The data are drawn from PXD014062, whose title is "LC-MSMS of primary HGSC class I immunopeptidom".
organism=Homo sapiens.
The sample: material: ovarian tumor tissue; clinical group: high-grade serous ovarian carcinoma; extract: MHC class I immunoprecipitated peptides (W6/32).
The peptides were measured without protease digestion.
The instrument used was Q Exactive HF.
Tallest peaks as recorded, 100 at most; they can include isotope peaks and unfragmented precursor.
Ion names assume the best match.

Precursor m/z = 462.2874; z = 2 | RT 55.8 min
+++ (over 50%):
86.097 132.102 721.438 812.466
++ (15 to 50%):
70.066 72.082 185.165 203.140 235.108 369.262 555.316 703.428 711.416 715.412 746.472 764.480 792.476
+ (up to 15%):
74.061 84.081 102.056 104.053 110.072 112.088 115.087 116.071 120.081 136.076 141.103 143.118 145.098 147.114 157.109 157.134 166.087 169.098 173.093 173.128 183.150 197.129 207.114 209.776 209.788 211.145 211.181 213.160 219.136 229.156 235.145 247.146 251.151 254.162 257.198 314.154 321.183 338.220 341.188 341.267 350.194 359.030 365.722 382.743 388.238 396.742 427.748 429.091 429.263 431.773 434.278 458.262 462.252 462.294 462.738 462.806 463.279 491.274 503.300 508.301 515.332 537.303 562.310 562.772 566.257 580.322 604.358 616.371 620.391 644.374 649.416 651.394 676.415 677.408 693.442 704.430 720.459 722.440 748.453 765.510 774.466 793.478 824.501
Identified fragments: immonium L/I 86.097; y1 132.102; b7 721.438; b7-H2O 703.428; immonium V 72.082; immonium P 70.066; y7 711.416; b8 792.476; a2 185.165; b3 369.262; a8 764.480; y2 203.140; y6 555.316; b6 620.391; b2 213.160; b8-H2O 774.466; a7 693.442; y8 824.501; immonium T 74.061; TA internal 173.093; b8²⁺ 396.742; immonium R-NH3 112.088; TA-CO internal 145.098; b8+i 793.478; y5 458.262; b7+i 722.440; RP internal 254.162; y6-H2O 537.303; a3 341.267; b7-H2O+i 704.430
Sequence: VLRPPGTAL
Confidence in the match: very strong
Mods: none
Elemental formula: C42H74N12O11
Precursor mass error: +0.3 ppm
Protein match: C2 calcium-dependent domain-containing protein 4A (C2CD4A, Q8NCU7)
Order not fixed by the main ion series: P5-G6